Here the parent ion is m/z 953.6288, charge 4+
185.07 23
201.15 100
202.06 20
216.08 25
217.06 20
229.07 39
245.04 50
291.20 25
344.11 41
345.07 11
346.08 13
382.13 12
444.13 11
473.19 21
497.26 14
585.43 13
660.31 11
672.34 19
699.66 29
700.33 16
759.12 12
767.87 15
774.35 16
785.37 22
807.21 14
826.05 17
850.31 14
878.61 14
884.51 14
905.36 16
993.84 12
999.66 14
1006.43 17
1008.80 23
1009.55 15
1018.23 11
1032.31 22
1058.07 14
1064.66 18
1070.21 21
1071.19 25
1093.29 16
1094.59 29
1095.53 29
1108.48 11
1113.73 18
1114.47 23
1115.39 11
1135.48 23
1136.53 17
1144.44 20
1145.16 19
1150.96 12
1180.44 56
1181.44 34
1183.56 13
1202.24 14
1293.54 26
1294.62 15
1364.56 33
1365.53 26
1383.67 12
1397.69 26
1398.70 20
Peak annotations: y2 +K[Label:13C(6)15N(2)]K[Label:13C(6)15N(2)] = 291.20 | y5 +HED = 672.34 | y6 +L = 785.37 | y7 +V = 884.51 | y12 = 1397.69 | y13^2 +H = 767.87 | y17^2 = 1008.80 | y20^2 +VGD = 1144.44 | y21^2 +D = 1202.24 | y23^3 +DD = 878.61 | y28^3 = 1070.21 | b2 +DL = 229.07 | b3 +D = 344.11 | b4 +E = 473.19 | b29^3 = 1093.29 | y9-18 = 1094.59 | a2 = 201.15 | y12 13C = 1398.70
Possible identities:
#1 DLDEMDDDDDDDDVGDHDDDHPGMEVVLHEDK[Label:13C(6)15N(2)]K[Label:13C(6)15N(2)]: 99%
Modified residues: a heavy SILAC label on K32 and a heavy SILAC label on K33; Theoretical neutral mass: 3810.4876 Da; Protein match: 116 kDa U5 small nuclear ribonucleoprotein component (EFTUD2, Q15029); Protein positions: 32-64; Precursor neutral mass: 3810.486 Da; Order not shown by the fragments: D1-L2, V14-D16, H17-D20, P22-V26, E30-D31

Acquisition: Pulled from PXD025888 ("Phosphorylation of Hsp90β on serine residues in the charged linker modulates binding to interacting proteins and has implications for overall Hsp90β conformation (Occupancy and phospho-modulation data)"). The sample was taken from Homo sapiens. The mass spectrometer was Orbitrap Fusion. Fragments were measured at unit resolution, so match them within 0.5 m/z.